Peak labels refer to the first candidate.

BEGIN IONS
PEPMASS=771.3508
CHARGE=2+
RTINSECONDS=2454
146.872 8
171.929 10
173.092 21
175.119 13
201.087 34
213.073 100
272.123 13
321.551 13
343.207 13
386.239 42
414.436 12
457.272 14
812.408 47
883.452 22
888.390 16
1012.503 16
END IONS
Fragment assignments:
y4	386.239
y5	457.272
y8	812.408
y9	883.452
y10	1012.503
b2	201.087
b3	272.123
a2	173.092
Proposed sequence: AEAEEEAPEEAPAAK
Confidence: 0.99
PTMs: none
Molecular formula: C64H100N16O28
Calculated monoisotopic mass: 1540.6893 Da
Precursor mass error: -1.5 ppm
Explained intensity: 53%
Bond coverage: 7 of 14
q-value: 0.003

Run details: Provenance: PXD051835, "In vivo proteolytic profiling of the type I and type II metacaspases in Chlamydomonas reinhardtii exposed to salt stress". Taxon: Chlamydomonas reinhardtii. The study maps in vivo protease substrates of the two metacaspases (type I and type II) of the green alga Chlamydomonas reinhardtii under standard conditions and salt stress. Wild type and each metacaspase mutant were differentially labelled at protein N-termini, mixed 1:1, and N-terminal peptides enriched, giving four mixed samples (two mutants by two conditions). Protease for the digest: trypsin. Measurements were performed with Q Exactive HF as the instrument.